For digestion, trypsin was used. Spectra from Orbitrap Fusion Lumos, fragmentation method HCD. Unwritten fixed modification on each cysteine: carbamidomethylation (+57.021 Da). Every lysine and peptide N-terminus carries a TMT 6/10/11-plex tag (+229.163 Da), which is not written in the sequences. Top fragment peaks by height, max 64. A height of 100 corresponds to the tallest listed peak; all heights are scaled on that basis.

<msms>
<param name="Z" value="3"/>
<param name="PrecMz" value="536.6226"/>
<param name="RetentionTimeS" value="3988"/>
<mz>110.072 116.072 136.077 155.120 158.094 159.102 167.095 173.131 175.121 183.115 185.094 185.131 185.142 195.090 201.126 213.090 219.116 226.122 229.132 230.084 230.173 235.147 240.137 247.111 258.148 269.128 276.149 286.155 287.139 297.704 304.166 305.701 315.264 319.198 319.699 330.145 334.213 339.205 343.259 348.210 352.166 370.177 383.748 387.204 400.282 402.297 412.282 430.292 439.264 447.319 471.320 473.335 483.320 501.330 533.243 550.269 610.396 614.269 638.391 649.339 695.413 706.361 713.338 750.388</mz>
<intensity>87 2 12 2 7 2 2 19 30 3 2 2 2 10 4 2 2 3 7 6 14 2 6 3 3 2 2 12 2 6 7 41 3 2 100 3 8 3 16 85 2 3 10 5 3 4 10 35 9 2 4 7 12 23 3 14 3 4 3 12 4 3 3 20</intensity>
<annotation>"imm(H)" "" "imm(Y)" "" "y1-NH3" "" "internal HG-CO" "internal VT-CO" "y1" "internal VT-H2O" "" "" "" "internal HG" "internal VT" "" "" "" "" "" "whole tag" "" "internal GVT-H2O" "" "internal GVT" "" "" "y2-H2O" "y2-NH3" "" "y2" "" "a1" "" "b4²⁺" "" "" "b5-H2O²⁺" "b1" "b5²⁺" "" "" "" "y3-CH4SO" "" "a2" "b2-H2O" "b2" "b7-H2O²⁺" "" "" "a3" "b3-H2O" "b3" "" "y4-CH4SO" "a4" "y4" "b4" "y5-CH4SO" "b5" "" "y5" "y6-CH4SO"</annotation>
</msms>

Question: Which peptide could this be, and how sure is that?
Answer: LSAHGVTVYM(ox)ER
Probability: 99%

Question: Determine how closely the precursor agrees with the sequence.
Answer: m/z (calc) = 536.6186; error = +7.4 ppm.

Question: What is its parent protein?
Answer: LUD domain-containing protein (Dhaf_3084, B8G046), residues 64 to 75.

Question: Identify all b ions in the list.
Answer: b1, b2, b3, b4 and b5.

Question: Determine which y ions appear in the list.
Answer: y1, y2, y4 and y5.